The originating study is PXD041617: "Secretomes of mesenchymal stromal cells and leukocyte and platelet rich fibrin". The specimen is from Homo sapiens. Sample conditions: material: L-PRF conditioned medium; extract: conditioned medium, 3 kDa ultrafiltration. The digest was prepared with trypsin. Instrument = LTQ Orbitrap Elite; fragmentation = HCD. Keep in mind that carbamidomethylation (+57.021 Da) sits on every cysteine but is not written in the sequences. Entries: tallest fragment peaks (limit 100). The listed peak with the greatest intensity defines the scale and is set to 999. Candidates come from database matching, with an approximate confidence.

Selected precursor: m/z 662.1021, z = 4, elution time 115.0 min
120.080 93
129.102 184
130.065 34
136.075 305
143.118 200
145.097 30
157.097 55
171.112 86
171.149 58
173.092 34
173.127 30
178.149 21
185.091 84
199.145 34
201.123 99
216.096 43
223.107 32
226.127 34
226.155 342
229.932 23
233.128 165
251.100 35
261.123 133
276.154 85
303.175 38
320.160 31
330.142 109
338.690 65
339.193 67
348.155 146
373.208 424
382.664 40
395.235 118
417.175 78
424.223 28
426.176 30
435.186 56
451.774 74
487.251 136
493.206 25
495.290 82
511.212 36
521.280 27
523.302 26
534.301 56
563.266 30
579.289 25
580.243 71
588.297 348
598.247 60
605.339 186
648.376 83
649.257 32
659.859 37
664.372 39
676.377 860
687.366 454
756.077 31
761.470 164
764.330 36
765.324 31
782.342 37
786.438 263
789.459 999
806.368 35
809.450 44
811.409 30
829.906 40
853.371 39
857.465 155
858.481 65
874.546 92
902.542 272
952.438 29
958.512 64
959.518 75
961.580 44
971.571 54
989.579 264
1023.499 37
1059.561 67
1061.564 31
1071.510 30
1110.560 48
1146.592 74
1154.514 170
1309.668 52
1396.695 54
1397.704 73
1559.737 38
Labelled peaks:
mz,ion
136.075,Imm-Y
143.118,int(AV-CO)
145.097,int(TA-CO)
157.097,int(SP-CO)
171.112,int(AV)
171.149,int(VV-CO)
173.092,int(TA)
173.127,int(LS-CO)
185.091,int(SP)
199.145,int(VV)
201.123,int(LS)
216.096,int(TN)
223.107,int(YS-CO)
226.155,int(PK)
233.128,int(PY-CO)
251.100,int(YS)
261.123,int(PY)
276.154,y(2)
303.175,b(5)^2
330.142,int(SPY-H2O)
338.690,b(6)^2
348.155,int(SPY)
373.208,y(3)
395.235,b(7)^2
435.186,int(SPYS)
451.774,b(8)^2
487.251,y(4)
495.290,b(9)^2
521.280,y(10)-H2O^2
534.301,b(4)
588.297,y(5)
598.247,int(PYSYS)
605.339,b(5)
659.859,b(12)-H2O^2
676.377,b(6)
687.366,y(6)
786.438,y(7)
789.459,b(7)
857.465,y(8)
874.546,a(8)
902.542,b(8)
958.512,y(9)
959.518,y(9)+i
961.580,a(9)
971.571,b(9)-H2O
989.579,b(9)
1059.561,y(10)
1146.592,y(11)
1309.668,y(12)
1396.695,y(13)
1397.704,y(13)+i
1559.737,y(14)
Best candidate: RYTIAALLSPYSYSTTAVVTNPKE
Match probability: 0.99
Molecular formula: C120H189N29O38
Calculated mass: 2644.3748 Da
Error: +1.7 ppm
Explained intensity: 80%
Cleavages seen: 19 of 23
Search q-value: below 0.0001
Protein match: Transthyretin (TTR, P02766)
Location: 124-147
Species: Homo sapiens
Precursor neutral mass: 2644.379 Da